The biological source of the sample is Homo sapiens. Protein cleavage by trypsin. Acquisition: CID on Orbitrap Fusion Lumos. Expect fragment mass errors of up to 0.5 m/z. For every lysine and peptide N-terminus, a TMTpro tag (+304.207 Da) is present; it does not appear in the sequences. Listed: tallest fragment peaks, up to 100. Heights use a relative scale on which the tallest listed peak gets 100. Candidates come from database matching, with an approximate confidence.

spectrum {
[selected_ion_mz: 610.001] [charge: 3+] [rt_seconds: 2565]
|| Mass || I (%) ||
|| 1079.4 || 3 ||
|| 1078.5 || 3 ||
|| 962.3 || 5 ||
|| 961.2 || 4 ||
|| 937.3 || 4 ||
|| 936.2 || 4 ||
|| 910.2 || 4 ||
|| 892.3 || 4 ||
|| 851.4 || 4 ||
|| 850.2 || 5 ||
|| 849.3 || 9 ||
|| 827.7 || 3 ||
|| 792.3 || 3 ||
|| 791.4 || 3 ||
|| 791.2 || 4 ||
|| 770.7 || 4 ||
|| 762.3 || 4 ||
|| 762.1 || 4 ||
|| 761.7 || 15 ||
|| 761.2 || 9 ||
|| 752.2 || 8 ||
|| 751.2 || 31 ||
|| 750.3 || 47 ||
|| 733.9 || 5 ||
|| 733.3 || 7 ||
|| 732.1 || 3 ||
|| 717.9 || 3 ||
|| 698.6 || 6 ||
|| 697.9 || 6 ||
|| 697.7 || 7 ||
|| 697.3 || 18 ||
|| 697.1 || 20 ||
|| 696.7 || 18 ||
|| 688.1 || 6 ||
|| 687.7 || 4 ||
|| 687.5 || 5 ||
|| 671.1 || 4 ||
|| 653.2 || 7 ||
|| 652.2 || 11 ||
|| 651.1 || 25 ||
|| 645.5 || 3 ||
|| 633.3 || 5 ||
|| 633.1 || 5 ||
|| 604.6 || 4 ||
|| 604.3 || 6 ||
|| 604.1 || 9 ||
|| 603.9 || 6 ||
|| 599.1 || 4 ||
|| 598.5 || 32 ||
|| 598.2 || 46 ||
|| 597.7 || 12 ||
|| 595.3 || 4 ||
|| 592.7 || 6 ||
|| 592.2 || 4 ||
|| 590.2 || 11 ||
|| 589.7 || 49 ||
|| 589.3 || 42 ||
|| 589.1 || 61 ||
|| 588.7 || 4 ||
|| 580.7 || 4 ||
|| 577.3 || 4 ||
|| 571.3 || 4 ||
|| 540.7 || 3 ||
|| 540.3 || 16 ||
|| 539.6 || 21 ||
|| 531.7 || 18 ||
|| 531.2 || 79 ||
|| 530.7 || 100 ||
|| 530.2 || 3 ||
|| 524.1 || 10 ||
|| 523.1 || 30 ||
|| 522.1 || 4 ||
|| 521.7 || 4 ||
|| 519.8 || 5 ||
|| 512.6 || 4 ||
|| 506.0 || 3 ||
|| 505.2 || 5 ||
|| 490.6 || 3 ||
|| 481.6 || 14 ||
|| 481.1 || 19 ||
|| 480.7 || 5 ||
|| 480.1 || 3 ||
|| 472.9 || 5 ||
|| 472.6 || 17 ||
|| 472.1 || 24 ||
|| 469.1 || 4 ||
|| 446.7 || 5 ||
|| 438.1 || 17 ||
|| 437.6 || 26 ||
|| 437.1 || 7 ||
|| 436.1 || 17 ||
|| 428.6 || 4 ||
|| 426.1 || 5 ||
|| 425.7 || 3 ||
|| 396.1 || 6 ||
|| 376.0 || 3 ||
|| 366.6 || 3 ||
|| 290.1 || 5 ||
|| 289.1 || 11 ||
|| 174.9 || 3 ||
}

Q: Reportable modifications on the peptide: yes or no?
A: No, there is none to report.

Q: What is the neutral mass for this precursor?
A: 1826.981 Da, where the mass equals 3 times (m/z − 1.00728).

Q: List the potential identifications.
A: VTQGTTSVVQSFNR
Est. probability: 0.99

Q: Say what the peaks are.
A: 174.9 [y1], 289.1 [y2], 436.1 [y3], 437.1 [y3 M+1], 481.1 [b7-H2O++], 523.1 [y4], 524.1 [y4 M+1], 530.7 [b8-H2O++], 539.6 [b8++], 589.1 [b9++], 598.2 [y11++], 604.1 [parent-H2O+++], 633.3 [b3], 651.1 [y5], 652.2 [y5 M+1], 697.1 [b11++], 750.3 [y6], 761.2 [b12-H2O++], 791.2 [b5], 849.3 [y7], 850.2 [y7 M+1], 892.3 [b6], 936.2 [y8], 1078.5 [b8]